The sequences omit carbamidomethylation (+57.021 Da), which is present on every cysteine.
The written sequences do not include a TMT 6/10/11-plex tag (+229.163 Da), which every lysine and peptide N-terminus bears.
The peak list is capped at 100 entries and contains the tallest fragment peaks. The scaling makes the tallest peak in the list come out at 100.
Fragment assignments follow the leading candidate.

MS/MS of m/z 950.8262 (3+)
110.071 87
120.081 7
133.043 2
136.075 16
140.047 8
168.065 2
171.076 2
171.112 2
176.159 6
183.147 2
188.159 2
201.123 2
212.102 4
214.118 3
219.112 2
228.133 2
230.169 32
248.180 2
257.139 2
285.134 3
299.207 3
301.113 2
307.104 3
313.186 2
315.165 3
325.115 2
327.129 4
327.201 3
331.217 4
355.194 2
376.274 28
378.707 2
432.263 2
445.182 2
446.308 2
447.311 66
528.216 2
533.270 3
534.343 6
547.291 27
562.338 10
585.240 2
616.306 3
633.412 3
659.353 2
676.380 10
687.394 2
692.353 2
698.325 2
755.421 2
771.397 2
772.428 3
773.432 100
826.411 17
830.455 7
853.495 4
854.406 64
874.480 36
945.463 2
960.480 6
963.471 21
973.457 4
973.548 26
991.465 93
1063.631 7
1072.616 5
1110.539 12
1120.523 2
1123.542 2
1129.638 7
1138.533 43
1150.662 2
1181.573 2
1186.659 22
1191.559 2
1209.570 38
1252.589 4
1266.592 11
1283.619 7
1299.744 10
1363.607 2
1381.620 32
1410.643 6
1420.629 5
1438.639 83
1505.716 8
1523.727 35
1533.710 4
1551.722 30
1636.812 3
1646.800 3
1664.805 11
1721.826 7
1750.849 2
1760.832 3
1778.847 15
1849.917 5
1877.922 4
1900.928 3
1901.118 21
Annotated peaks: 376.274 y(1) +K, 447.311 y(2) +A, 562.338 y(3) +D, 676.380 y(4) +N, 773.432 y(5) +P, 874.480 y(6) +T, 973.548 y(7) +V, 1072.616 y(8) +V, 1129.638 y(9) +G, 1186.659 y(10) +G, 1299.744 y(11) +L, 331.217 b(1) +T, 432.263 b(2) +T, 547.291 b(3) +D, 854.406 b(6) +SGY, 991.465 b(7) +H, 1138.533 b(8) +F, 1209.570 b(9) +A, 1266.592 b(10) +G, 1381.620 b(11) +D, 1438.639 b(12) +G, 1551.722 b(13) +L, 1664.805 b(14) +L, 1721.826 b(15) +G, 1778.847 b(16) +G, 1877.922 b(17) +V, 659.353 y(4)-NH3, 755.421 y(5)-H2O, 378.707 y(5)-NH3++, 616.306 b(4)-H2O, 973.457 b(7)-H2O, 1120.523 b(8)-H2O, 1191.559 b(9)-H2O, 1363.607 b(11)-H2O, 1420.629 b(12)-H2O, 1533.710 b(13)-H2O, 1646.800 b(14)-H2O, 1760.832 b(16)-H2O, 826.411 a(6), 963.471 a(7), 1110.539 a(8), 1181.573 a(9), 1410.643 a(12), 1523.727 a(13), 1636.812 a(14), 1750.849 a(16), 1849.917 a(17), 171.112 int. GL, 201.123 int. VT, 212.102 int. PN, 214.118 int. GGV, 219.112 int. FA, 228.133 int. LGG, 257.139 int. HF-CO, 285.134 int. HF, 301.113 int. NDA, 313.186 int. GGVV, 327.129 int. PND, 327.201 int. LGGV, 445.182 int. SGYH, 110.071 immonium H, 120.081 immonium F, 136.075 immonium Y, 230.169 tag ion
Proposed sequence: TTDSGYHFAGDGLLGGVVTPNDAK 0.99
PTMs: only the fixed ones; Chemical formula: C120[13C]8H198N30[15N]2O41; Calculated mass: 2849.4601 Da; Mass error: -1.2 ppm; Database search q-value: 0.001; Stretches of unproven order: S4-Y6

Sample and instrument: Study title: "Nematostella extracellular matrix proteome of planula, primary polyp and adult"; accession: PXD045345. Material from Nematostella vectensis was analysed. The sample: material: decellularized mesoglea (extracellular matrix). Digested with trypsin. Spectrometer: Q Exactive.